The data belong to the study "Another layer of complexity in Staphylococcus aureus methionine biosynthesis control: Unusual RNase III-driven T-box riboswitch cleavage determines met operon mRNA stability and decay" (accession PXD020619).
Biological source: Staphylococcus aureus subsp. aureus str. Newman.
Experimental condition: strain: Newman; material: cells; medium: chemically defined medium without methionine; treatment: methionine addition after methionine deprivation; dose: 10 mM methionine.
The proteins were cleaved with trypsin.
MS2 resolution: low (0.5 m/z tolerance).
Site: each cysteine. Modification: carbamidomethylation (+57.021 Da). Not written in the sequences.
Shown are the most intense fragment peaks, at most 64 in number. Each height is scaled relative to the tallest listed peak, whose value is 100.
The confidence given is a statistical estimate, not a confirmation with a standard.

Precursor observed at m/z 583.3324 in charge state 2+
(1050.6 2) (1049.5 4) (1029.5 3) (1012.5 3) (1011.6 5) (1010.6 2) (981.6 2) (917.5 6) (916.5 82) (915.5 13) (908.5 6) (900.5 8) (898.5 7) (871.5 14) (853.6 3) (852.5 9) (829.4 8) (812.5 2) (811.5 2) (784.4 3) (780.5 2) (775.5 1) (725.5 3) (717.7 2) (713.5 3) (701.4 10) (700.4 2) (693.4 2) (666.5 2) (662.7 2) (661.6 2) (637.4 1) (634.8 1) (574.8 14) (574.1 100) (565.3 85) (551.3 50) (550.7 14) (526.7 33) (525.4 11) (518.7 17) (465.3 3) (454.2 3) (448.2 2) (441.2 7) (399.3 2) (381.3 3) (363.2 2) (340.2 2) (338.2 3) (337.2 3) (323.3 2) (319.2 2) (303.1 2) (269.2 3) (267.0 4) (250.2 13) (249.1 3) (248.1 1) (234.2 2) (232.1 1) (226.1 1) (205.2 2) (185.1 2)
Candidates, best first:
  IK(+8.01)SQLM(+15.99)TANK(+8.01) | confident
PTMs: a heavy SILAC label on K2, oxidation on M6 and a heavy SILAC label on K10
Theoretical neutral mass: 1164.6507 Da
Matched intensity: 48%
Organism: Staphylococcus aureus
Measured neutral mass: 1164.650 Da
Residues whose order the peaks leave open: L5-M6
Peak annotations: 250.2: b2, 269.2: y2, 319.2: b3-H2O, 337.2: b3, 340.2: y3, 441.2: y4, 448.2: b4-NH3, 465.3: b4, 526.7: y9^2, 574.1: prec-H2O^2, 701.4: y6, 725.5: b6, 811.5: y7-H2O, 829.4: y7, 898.5: y8-H2O, 916.5: y8, 917.5: y8 iso1, 1011.6: b9, 1012.5: b9 iso1